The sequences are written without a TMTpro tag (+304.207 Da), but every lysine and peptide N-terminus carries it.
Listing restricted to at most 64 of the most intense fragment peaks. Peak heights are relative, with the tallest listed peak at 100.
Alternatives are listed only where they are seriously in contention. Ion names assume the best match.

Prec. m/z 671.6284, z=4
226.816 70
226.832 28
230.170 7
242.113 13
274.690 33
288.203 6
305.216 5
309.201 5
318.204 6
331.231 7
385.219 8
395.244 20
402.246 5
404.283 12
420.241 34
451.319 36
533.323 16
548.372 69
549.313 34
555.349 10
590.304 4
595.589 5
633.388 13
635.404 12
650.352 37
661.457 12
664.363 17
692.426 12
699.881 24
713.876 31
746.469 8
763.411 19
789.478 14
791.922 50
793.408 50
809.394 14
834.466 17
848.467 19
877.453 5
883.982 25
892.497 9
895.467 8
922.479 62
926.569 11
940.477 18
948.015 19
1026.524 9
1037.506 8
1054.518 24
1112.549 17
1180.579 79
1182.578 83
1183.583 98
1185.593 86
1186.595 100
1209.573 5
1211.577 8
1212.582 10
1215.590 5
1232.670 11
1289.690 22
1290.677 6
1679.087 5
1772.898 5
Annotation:
- 242.11: int(PGS)
- 274.69: y_2^2
- 305.22: intact tag
- 309.20: y_3-18^2
- 318.20: y_3^2
- 395.24: y_5^2
- 404.28: b_1
- 451.32: y_1
- 548.37: y_2
- 633.39: b_3
- 635.40: y_3
- 692.43: y_4
- 713.88: b_10^2
- 746.47: b_4
- 763.41: b_11^2
- 789.48: y_5
- 791.92: b_12^2
- 848.47: b_13^2
- 883.98: b_14^2
- 948.02: b_15^2
- 1232.67: b_8
- 1289.69: b_9
Best match: VTQLDEELGHVGLAQPGSPK, probability 99%
Mods: only the fixed ones | Theoretical neutral mass: 2682.4838 Da | Mass error: +0.3 ppm | Matched intensity: 30% | Bonds covered: 15 of 19 | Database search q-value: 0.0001 | Measured neutral mass: 2682.484 Da
Further peaks fit a co-eluting peptide: DIMEFNLR (2+), giving y_2 288.20, y_3 402.25, b_2 533.32, y_4 549.31, b_3 664.36, b_4 793.41, y_6 809.39, y_7 922.48, b_5 940.48, b_6 1054.52

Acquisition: Protein digestion was performed with trypsin. What were the spectra measured on? Orbitrap Fusion Lumos.